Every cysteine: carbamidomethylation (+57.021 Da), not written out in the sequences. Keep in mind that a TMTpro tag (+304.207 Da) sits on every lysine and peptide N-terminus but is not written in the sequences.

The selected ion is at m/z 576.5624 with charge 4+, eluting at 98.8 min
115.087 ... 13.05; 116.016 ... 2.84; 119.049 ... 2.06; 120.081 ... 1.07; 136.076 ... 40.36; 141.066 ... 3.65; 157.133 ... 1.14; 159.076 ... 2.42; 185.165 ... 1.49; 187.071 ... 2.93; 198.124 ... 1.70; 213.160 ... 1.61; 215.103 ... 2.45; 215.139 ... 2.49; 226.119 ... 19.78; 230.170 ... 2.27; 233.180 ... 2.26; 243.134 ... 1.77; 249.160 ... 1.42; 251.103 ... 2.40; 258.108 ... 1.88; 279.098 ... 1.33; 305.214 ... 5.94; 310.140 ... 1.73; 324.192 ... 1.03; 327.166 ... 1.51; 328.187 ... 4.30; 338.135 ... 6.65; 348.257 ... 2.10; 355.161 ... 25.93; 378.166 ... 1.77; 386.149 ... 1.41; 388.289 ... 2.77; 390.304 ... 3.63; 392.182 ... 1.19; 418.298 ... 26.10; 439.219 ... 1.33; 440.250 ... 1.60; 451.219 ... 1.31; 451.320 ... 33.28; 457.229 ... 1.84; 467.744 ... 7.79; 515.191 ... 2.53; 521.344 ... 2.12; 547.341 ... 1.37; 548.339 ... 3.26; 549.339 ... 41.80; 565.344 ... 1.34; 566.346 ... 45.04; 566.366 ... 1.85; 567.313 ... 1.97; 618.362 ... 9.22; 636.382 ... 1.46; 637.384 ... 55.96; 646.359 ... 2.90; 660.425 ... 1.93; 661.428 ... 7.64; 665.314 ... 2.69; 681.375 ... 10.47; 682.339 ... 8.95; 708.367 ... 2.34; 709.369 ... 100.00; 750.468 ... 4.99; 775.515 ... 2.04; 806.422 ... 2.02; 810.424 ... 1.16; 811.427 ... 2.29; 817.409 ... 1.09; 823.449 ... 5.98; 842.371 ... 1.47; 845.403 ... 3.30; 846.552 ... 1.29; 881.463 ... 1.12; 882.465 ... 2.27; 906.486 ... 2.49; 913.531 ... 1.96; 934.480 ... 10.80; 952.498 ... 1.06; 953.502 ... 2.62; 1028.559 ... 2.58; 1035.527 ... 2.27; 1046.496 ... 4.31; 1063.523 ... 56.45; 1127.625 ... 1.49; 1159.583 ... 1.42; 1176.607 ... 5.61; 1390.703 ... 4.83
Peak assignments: {"451.320": "y(1)", "566.346": "y(2)", "637.384": "y(3)", "750.468": "y(4)", "913.531": "y(5)", "1028.559": "y(6)", "1127.625": "y(7)", "418.298": "b(1)", "549.339": "b(2)", "709.369": "b(3)", "806.422": "b(4)", "934.480": "b(5)", "1063.523": "b(6)", "1176.607": "b(7)", "1390.703": "b(9)", "548.339": "y(2)-H2O", "1046.496": "b(6)-NH3", "1159.583": "b(7)-NH3", "390.304": "a(1)", "521.344": "a(2)", "681.375": "a(3)", "906.486": "a(5)", "1035.527": "a(6)", "159.076": "internal AD-CO", "185.165": "internal IV-CO", "187.071": "internal AD", "198.124": "internal PQ-CO", "213.160": "internal IV", "215.103": "internal VD", "215.139": "internal EI-CO", "226.119": "internal PQ", "243.134": "internal EI", "251.103": "internal DY-CO", "258.108": "internal QE", "279.098": "internal DY", "328.187": "internal IVD", "355.161": "internal PQE", "378.166": "internal VDY", "386.149": "internal CPQ", "392.182": "internal DYI", "457.229": "internal EIVD", "515.191": "internal CPQE", "567.313": "internal PQEIV", "682.339": "internal PQEIVD", "136.076": "imm Y", "305.214": "cleaved tag"}
Best candidate: LMCPQEIVDYIADK
Estimated probability: 99%
Mods: only the fixed ones
Elemental formula: C90[13C]14H169N19[15N]4O30S2
Calculated monoisotopic mass: 2302.2198 Da
Precursor error: +0.3 ppm
Explained intensity: 83%
Bonds covered: 13 of 13
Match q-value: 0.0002
Source protein: Acyl carrier protein (Ndufab1, A6I8V9)
Species: Rattus norvegicus
Observed mass: 2302.220 Da

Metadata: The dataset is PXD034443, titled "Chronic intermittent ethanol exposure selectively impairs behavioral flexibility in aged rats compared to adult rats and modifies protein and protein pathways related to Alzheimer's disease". Material from Rattus norvegicus was analysed. Sample conditions: material: hippocampus; time: aged (70 weeks old at start); tmt mix: ethanol gavage and water gavage rats; fraction: 6. Proteins were digested with trypsin. Instrument: Q Exactive HF.